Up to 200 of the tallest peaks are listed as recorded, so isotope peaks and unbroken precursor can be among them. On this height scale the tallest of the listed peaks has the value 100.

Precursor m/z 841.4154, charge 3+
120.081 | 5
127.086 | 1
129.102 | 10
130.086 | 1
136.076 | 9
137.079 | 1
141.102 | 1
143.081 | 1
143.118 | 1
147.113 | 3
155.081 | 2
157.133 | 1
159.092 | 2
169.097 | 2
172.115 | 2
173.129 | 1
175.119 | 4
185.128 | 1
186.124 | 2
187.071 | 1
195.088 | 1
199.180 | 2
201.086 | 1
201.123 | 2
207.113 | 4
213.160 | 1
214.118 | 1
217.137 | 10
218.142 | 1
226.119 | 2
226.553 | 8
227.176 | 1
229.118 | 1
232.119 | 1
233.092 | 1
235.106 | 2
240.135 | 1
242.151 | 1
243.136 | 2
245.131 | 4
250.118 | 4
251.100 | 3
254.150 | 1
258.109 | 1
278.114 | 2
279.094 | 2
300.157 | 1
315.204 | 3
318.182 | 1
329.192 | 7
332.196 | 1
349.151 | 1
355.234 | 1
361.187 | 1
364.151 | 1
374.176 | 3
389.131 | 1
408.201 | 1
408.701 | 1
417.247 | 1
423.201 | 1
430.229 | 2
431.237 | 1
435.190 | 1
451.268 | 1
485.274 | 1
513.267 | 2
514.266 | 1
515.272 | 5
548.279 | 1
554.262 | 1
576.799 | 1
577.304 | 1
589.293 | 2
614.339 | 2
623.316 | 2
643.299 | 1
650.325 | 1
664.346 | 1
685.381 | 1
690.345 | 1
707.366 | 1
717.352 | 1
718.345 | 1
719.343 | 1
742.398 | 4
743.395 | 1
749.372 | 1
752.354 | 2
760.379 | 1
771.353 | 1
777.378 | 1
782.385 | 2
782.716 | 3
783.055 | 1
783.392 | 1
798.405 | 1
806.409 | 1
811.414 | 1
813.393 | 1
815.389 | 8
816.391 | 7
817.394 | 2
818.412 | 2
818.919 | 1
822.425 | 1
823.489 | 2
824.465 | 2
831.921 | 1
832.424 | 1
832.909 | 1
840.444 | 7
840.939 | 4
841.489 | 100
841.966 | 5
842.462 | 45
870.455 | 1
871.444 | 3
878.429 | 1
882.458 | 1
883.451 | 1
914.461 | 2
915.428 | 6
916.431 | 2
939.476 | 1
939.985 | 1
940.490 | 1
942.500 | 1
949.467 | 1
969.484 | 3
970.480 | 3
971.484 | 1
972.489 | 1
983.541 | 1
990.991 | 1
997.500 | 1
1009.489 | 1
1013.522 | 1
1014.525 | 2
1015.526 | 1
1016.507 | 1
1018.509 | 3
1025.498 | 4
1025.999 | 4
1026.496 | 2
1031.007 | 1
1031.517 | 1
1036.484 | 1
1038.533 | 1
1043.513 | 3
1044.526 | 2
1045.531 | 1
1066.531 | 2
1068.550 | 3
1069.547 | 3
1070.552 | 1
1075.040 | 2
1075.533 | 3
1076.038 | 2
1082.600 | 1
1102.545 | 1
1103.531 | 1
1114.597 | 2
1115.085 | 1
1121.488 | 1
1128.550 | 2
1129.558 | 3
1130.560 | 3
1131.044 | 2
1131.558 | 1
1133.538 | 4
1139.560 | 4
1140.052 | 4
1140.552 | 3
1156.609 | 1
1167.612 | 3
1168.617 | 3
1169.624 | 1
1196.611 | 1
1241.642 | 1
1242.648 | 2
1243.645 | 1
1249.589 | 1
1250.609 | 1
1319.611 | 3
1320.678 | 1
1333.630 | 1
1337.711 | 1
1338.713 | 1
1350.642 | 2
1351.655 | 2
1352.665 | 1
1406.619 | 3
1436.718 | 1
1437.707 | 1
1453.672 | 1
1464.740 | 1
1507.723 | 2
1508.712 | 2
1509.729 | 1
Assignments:
175.119 y1
451.268 y3
623.316 y5
752.354 y6
915.428 y7
1043.513 y8
1156.609 y9
1507.723 y12
818.412 y13(2+)
939.476 y15(2+)
1025.498 y17(2+)
1075.040 y18(2+)
1139.560 y19(2+)
245.131 b2
374.176 b3
1036.484 b18(2+)
548.279 y4-18
717.352 y11-17(2+)
1016.507 y17-18(2+)
1066.531 y18-17(2+)
1130.560 y19-18(2+)
1131.044 y19-17(2+)
997.500 b9-18
970.480 b17-17(2+)
217.137 a2
136.076 immonium Y
137.079 immonium Y+i
218.142 a2+i
818.919 y13(2+)+i
916.431 y7+i
939.985 y15(2+)+i
940.490 y15(2+)+2i
1025.999 y17(2+)+i
1026.496 y17(2+)+2i
1075.533 y18(2+)+i
1076.038 y18(2+)+2i
1140.052 y19(2+)+i
1140.552 y19(2+)+2i
Matches:
  MIEVGDLEKGMYIKYEGDIYR: confident
Chemical formula: C113H176N26O35S2
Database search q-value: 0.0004
From protein: Elongation factor P (efp, H9UAD0)
Observed mass: 2521.224 Da
Order not fixed by the main ion series: M1-I2, G5-D6, L7-E8, G10-Y12, G17-D18, I19-Y20

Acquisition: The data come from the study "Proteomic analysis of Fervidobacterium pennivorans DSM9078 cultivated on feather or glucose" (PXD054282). The origin of the sample is Fervidobacterium pennivorans DSM 9078. Sample details: strain: DSM 9078; genome: CP003260. Protease used: trypsin. Spectra from Orbitrap Exploris 480.